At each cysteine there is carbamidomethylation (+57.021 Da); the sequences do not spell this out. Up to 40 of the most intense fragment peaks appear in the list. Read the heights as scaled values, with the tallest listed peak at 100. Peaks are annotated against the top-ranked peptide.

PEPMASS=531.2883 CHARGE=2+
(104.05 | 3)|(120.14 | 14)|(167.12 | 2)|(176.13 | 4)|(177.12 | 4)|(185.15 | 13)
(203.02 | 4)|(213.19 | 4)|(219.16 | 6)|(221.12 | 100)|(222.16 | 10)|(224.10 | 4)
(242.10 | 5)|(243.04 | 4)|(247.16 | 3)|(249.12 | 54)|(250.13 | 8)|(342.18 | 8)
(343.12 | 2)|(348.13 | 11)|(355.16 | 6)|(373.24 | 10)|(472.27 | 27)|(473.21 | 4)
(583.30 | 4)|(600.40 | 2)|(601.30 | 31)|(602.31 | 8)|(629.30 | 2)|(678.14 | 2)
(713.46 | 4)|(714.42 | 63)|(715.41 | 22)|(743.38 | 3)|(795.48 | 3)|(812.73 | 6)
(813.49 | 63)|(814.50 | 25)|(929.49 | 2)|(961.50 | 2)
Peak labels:
| m/z | ion |
|---|---|
| 221.12 | a2 |
| 813.49 | y7 |
| 714.42 | y6 |
| 249.12 | b2 |
| 601.30 | y5 |
| 472.27 | y4 |
| 814.50 | y7 13C |
| 715.41 | y6 13C |
| 120.14 | F immonium |
| 185.15 | y1 |
| 348.13 | b3 |
| 373.24 | y3 |
| 602.31 | y5 13C |
| 355.16 | y3-H2O |
| 242.10 | y2 |
| 583.30 | y5-H2O |
| 224.10 | y2-H2O |
| 473.21 | y4 13C |
| 795.48 | y7-H2O |
| 104.05 | M immonium |
| 167.12 | y1-H2O |
Proposed peptide: TFVLEVMGR[Label:13C(6)15N(4)] (99%)
PTMs: a heavy SILAC label on R9 | Observed mass: 1060.562 Da | Order not fixed by the main ion series: T1-F2

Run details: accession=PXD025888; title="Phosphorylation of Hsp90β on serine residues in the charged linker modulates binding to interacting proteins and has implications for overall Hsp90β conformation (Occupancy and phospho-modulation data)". Species: Homo sapiens. The peptides were measured on Orbitrap Fusion. Fragment m/z values are accurate only to about 0.5.